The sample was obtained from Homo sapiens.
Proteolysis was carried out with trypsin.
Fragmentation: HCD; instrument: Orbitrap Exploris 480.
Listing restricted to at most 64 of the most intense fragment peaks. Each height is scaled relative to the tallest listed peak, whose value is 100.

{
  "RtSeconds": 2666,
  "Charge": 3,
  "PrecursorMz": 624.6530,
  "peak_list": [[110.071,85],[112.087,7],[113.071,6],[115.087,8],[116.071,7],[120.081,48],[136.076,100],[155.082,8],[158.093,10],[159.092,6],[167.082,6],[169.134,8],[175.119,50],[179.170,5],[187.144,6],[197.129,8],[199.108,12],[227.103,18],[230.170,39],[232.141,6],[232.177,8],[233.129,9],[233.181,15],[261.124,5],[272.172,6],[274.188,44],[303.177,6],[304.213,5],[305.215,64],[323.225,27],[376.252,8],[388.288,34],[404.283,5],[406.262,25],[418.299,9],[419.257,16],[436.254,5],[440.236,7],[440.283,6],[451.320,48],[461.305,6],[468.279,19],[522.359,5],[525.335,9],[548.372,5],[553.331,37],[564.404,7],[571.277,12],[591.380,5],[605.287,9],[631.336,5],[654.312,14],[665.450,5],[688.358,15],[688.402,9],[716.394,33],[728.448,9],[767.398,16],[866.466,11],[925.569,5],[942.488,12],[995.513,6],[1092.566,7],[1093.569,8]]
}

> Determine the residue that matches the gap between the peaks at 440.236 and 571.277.
The interval measures 131.041 and matches methionine (M), residue mass 131.040.

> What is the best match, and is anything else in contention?
1. (tmtpro)-TFYPEVLM(ox)MHQR (confidence 95%)

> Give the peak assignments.
175.119 is y1 +R, 303.177 is y2 +Q, 440.236 is y3 +H, 571.277 is y4 +M, 406.262 is b1 +(tmtpro)-T, 553.331 is b2 +F, 716.394 is b3 +Y, 942.488 is b5 +PE, 158.093 is y1-NH3, 654.312 is y5-CH4SO, 767.398 is y6-CH4SO, 866.466 is y7-CH4SO, 995.513 is y8-CH4SO, 1092.566 is y9-CH4SO, 525.335 is a2, 688.402 is a3, 199.108 is int PE-CO, 227.103 is int PE, 233.129 is int YP-CO, 261.124 is int YP, 110.071 is immonium H, 112.087 is immonium R-NH3, 120.081 is immonium F, 136.076 is immonium Y, 305.215 is cleaved tag, 1093.569 is y9-CH4SO isotope